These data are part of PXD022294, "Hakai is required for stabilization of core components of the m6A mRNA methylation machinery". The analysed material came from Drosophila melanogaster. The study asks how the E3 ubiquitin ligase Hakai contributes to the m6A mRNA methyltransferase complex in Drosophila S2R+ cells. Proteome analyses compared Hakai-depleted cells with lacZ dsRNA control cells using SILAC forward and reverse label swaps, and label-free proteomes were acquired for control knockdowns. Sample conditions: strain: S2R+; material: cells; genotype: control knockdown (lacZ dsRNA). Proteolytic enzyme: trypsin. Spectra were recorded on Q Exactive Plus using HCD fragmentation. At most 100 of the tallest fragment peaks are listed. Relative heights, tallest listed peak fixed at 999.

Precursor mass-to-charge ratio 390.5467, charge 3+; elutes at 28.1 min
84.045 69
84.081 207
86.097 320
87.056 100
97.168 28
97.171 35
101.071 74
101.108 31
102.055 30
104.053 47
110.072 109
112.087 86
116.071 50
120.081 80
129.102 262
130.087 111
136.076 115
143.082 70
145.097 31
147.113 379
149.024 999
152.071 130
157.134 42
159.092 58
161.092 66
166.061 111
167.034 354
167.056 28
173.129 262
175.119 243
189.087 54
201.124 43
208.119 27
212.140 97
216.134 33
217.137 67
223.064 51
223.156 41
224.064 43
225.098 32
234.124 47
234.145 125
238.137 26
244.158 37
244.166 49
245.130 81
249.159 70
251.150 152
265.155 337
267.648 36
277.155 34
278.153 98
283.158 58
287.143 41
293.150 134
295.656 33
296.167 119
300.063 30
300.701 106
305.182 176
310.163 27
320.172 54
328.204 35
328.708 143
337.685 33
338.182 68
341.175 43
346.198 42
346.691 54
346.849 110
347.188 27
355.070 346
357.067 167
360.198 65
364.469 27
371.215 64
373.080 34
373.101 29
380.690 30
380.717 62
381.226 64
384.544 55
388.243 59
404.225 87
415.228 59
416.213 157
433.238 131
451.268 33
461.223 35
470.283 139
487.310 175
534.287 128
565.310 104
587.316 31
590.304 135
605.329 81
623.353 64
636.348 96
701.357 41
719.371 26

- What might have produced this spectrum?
  1. IHSINATQASK: 0.99

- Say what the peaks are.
  147.11 → y1
86.10 → imm L/I
129.10 → y1-H2O
84.08 → imm K-NH3
305.18 → y3
416.21 → y4-NH3
251.15 → b2
433.24 → y4
534.29 → y5
234.15 → y2
130.09 → y1-NH3
110.07 → imm H
565.31 → b5
87.06 → imm N
278.15 → y8(3+)
636.35 → b6
605.33 → y6
101.07 → imm Q
84.05 → imm Q-NH3
338.18 → b3
360.20 → b7-H2O(2+)
415.23 → y4-H2O
283.16 → b5(2+)
384.54 → prec-H2O(3+)
320.17 → b3-H2O
701.36 → y7-H2O
223.16 → a2
267.65 → y5(2+)
216.13 → y2-H2O
451.27 → b4
587.32 → y6-H2O
101.11 → imm K
310.16 → b6-NH3(2+)
208.12 → y4-H2O(2+)
719.37 → y7